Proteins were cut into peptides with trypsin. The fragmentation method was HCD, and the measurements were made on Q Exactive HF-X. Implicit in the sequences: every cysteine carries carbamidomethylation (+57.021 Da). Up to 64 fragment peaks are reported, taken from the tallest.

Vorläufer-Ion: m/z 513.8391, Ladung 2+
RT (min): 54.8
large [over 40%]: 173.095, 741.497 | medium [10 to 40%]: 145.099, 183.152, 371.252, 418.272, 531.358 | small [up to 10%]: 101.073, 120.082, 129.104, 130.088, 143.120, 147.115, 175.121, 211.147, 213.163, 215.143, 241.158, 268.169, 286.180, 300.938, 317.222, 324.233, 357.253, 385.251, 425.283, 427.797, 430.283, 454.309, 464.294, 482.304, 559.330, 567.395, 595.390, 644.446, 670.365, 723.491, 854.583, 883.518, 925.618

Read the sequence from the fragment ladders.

Precursor (2+) at m/z 513.8391: neutral mass 1025.664 Da.

y series, C-terminal residue first, counted from water plus a proton (19.018):
y1 147.115: +128.097 = K
y3 317.222: +170.107 = possibly A + V, or G + L/I
y4 418.272: +101.050 = T
y5 531.358: +113.086 = L/I
y6 644.446: +113.088 = L/I
y7 741.497: +97.051 = P
y8 854.583: +113.086 = L/I
y9 925.618: +71.035 = A
Step from the final y ion to the whole peptide (MH+): 101.05 = T

From the N-terminus, the b series, with one proton (1.007) as its origin:
b2 173.095: +172.088 = possibly A + T
b3 286.180: +113.085 = L/I

So far the sequence reads TALPLLT(170.107 Da)K, with masses in place of the unread parts. L is written for L/I.

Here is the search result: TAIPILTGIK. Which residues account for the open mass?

170.107 Da is GI, whose residues add up to 170.106.
Whole peptide: calculated 1025.648 Da, measured 1025.664.

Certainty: secure
Assigned peaks: 741.497 = y7 | 173.095 = b2 | 371.252 = y7^2 | 145.099 = a2 | 531.358 = y5 | 418.272 = y4 | 183.152 = IP-CO internal | 482.304 = PILTG internal | 211.147 = IP internal | 644.446 = y6 | 286.180 = b3 | 854.583 = y8 | 595.390 = PILTGI internal | 324.233 = IPI internal | 147.115 = y1 | 129.104 = y1-H2O | 317.222 = y3 | 427.797 = y8^2 | 723.491 = y7-H2O | 454.309 = y9-H2O^2 | 425.283 = PILT internal | 130.088 = y1-NH3 | 385.251 = ILTG internal | 925.618 = y9 | 268.169 = b3-H2O | 215.143 = LT internal